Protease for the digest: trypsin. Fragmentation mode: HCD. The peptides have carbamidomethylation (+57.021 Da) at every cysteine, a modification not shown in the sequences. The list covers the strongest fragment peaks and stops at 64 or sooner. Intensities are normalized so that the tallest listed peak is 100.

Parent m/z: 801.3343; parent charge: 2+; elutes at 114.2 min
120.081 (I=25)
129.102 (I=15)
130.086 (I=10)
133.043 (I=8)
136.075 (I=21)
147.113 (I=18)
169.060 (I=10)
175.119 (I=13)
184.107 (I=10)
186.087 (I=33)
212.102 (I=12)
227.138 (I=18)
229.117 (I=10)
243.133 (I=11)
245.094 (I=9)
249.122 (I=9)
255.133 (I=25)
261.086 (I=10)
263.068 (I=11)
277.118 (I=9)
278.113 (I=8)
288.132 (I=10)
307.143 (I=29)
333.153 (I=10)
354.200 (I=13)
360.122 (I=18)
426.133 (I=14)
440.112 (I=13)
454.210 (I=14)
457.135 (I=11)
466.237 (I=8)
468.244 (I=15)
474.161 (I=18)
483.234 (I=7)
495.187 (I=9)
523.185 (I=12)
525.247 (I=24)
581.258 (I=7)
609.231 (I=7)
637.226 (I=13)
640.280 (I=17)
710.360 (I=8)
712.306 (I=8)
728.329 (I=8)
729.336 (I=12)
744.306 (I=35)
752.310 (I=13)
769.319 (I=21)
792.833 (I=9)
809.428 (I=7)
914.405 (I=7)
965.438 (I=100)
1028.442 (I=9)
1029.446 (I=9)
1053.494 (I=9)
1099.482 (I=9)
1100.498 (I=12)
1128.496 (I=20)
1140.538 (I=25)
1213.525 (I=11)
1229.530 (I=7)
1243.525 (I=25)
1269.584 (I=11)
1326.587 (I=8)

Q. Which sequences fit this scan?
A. NPM[+15.9949]DYPVEDAFCK, firm, 99%

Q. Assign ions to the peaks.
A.
120.081  Imm-F
129.102  y1-H2O
130.086  y1-NH3
133.043  Imm-C(cam)
136.075  Imm-Y
147.113  y1
184.107  a2
212.102  b2
229.117  int. VE
245.094  int. PM[+15.9949]
263.068  int. M[+15.9949]D
307.143  y2
360.122  int. PM[+15.9949]D
426.133  int. M[+15.9949]DY
454.210  y3
457.135  b4-NH3
474.161  b4
523.185  int. PM[+15.9949]DY
525.247  y4
609.231  a5
637.226  b5
640.280  y5
712.306  y12-CH4SO++
744.306  y12++
769.319  y6
965.438  y8
1128.496  y9
1243.525  y10

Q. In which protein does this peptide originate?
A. Retinoic acid-induced protein 3 (GPRC5A, Q8NFJ5), residues 273 to 285.

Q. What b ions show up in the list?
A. b2, b4 and b5.